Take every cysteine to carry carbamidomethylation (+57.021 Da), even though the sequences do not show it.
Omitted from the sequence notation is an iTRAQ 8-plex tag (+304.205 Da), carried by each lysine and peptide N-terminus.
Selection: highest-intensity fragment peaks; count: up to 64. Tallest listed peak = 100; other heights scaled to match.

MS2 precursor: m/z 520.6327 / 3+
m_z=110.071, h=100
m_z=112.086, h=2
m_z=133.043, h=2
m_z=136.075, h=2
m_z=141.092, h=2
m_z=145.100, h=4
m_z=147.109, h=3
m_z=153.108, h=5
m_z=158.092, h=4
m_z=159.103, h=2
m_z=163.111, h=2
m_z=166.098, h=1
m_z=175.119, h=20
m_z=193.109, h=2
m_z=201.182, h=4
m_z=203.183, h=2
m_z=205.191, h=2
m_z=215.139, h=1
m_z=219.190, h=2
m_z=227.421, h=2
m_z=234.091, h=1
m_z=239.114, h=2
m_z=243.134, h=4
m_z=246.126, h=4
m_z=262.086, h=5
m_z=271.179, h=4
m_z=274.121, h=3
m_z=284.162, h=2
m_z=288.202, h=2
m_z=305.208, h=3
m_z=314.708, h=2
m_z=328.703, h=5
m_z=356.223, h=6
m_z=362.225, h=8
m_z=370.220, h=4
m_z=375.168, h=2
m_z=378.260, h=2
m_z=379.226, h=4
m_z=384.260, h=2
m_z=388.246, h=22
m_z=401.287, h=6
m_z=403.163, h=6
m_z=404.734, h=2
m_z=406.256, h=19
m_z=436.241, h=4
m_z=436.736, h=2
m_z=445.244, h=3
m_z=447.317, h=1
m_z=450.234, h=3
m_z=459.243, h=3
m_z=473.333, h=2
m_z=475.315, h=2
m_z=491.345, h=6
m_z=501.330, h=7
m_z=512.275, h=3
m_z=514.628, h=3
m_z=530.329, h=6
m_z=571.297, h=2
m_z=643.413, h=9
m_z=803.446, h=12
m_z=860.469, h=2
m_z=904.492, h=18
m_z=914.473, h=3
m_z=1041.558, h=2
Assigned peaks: 110.071 (imm. H); 112.086 (imm. R-17); 133.043 (imm. C(cam)); 158.092 (y1-17); 175.119 (y1); 215.139 (LE-28 internal); 234.091 (TC-28 internal); 239.114 (HT internal); 243.134 (LE internal); 246.126 (CL-28 internal); 262.086 (TC internal); 271.179 (y2-17); 274.121 (CL internal); 288.202 (y2); 328.703 (b3^2+); 370.220 (b4-18^2+); 375.168 (TCL internal); 378.260 (a1); 379.226 (b4^2+); 384.260 (y3-17); 401.287 (y3); 403.163 (CLE internal); 406.256 (b1); 450.234 (b5-18^2+); 459.243 (b5^2+); 491.345 (a2); 501.330 (b2-18); 512.275 (y8-18^2+); 514.628 (precursor-18^3+); 530.329 (y4); 571.297 (b7-18^2+); 643.413 (y5); 803.446 (y6); 904.492 (y7); 1041.558 (y8)
Sequences that fit: {"TLHTCLELLR": "confident"}
Molecular formula: C61[13C]7H118N19[15N]O19S | Calculated monoisotopic mass: 1558.8808 Da | Bond coverage: 9 of 9 | Measured neutral mass: 1558.876 Da

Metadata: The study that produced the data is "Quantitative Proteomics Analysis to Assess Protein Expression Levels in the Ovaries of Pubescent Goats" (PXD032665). Species of origin: Capra hircus. Recorded for this sample: strain: Anhui white goat; material: ovary; itraq mix: prepubertal and pubertal ovaries. Digestion enzyme: trypsin. Mass spectrometer: Q Exactive HF.